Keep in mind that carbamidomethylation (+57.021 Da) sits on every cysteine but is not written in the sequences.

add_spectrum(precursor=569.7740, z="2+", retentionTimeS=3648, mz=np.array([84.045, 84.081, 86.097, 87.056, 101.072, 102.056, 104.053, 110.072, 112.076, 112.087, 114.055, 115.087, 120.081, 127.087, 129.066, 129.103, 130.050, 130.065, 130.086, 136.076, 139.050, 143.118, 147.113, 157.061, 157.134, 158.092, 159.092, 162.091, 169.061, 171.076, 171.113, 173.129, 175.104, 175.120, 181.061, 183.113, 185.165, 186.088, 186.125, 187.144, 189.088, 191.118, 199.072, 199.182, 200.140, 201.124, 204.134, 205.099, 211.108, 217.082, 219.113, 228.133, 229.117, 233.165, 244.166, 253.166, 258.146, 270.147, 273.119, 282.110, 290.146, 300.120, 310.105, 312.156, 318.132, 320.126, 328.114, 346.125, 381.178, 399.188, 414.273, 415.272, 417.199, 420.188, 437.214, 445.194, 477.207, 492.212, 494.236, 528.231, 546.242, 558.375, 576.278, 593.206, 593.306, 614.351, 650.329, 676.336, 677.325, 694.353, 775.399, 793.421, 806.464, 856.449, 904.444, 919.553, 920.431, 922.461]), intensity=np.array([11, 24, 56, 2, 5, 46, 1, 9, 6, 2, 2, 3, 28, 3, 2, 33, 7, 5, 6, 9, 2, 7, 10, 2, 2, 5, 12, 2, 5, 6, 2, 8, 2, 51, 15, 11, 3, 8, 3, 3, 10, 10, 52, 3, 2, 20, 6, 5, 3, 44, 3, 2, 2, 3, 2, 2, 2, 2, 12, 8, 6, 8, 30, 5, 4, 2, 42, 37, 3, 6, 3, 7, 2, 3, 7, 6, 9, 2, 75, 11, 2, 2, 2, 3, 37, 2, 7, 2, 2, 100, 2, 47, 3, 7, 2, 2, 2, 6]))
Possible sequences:
* (+42.01)-SSEVTVGFDR: secure, 99%
Modifications: acetylation on the N-terminus
Molecular formula: C48H75N13O19
Calculated mass: 1137.5302 Da
Mass error: +2.8 ppm
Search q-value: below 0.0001
Protein match: MARVEL domain-containing protein (DPMN_070540, A0A9D3Z5A5)
Organism: Dreissena polymorpha
Measured neutral mass: 1137.533 Da
Annotated peaks: 175.120 is y1; 290.146 is y2; 437.214 is y3; 494.236 is y4; 593.306 is y5; 694.353 is y6; 793.421 is y7; 922.461 is y8; 130.050 is b1; 217.082 is b2; 346.125 is b3; 445.194 is b4; 546.242 is b5; 158.092 is y1-17; 273.119 is y2-17; 420.188 is y3-17; 477.207 is y4-17; 576.278 is y5-17; 676.336 is y6-18; 677.325 is y6-17; 199.072 is b2-18; 328.114 is b3-18; 528.231 is b5-18; 102.056 is a1; 189.088 is a2; 318.132 is a3; 417.199 is a4; 173.129 is int(VT-28); 183.113 is int(VT-18); 201.124 is int(VT); 205.099 is int(GF); 211.108 is int(EV-18); 229.117 is int(EV); 258.146 is int(TVG); 320.126 is int(GFD); 84.045 is E-18 immonium; 112.087 is R-17 immonium; 120.081 is F immonium

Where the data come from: The sample material stems from Dreissena polymorpha. Digestion of the proteins employed trypsin. The measurements were made on Q Exactive.